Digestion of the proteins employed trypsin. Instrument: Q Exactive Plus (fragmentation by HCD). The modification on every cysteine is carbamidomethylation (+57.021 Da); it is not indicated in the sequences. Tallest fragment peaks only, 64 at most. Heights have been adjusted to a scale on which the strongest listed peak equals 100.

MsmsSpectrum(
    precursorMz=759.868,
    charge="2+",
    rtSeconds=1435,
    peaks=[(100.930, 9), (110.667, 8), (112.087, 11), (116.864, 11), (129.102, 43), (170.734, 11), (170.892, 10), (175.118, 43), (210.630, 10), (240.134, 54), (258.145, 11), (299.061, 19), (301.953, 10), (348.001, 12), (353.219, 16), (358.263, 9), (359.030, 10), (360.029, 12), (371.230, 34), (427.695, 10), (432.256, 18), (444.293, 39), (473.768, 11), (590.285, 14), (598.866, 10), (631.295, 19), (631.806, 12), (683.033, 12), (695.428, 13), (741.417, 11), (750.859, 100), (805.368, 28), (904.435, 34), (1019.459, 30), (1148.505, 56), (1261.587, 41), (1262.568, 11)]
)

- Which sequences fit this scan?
  #1 EKIEDVEEDKER, 99%

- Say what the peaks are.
  112.087	R-NH3 immonium
175.118	y1
240.134	b2-H2O
258.145	b2
353.219	b3-H2O
371.230	b3
432.256	y3
631.295	y10^2+
750.859	prec-H2O^2+
805.368	y6
904.435	y7
1019.459	y8
1148.505	y9
1261.587	y10

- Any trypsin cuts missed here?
  Yes, 2: after K2 and K10.

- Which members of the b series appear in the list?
  b2 and b3.